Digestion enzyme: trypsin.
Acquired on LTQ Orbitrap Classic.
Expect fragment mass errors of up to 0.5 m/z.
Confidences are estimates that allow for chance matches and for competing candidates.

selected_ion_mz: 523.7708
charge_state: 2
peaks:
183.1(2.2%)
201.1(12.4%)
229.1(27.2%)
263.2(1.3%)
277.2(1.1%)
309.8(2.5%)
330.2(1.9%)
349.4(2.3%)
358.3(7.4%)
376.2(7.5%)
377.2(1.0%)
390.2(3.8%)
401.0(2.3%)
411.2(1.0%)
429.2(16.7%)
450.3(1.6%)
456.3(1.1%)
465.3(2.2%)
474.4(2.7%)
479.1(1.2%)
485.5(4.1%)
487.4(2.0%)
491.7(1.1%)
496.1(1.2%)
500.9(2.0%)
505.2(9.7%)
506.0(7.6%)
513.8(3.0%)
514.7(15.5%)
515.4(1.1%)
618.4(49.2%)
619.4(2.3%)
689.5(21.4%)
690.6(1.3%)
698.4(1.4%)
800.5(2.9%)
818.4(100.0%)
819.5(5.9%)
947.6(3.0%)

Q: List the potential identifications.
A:
1) VEEAPATTTK [almost certain]

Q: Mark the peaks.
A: 201.1 [a2], 229.1 [b2], 309.8 [y6^2], 349.4 [y3], 358.3 [b3], 429.2 [b4], 450.3 [y4], 465.3 [y9-H2O^2], 474.4 [y9^2], 514.7 [parent-H2O^2], 618.4 [y6], 619.4 [y6+i], 689.5 [y7], 690.6 [y7+i], 698.4 [b7], 800.5 [y8-H2O], 818.4 [y8], 819.5 [y8+i], 947.6 [y9]

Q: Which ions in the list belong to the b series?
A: b2, b3, b4 and b7.

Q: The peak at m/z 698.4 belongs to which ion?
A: What appears at m/z 698.4 is b7, namely the first 7 residues (VEEAPAT), charge 1+.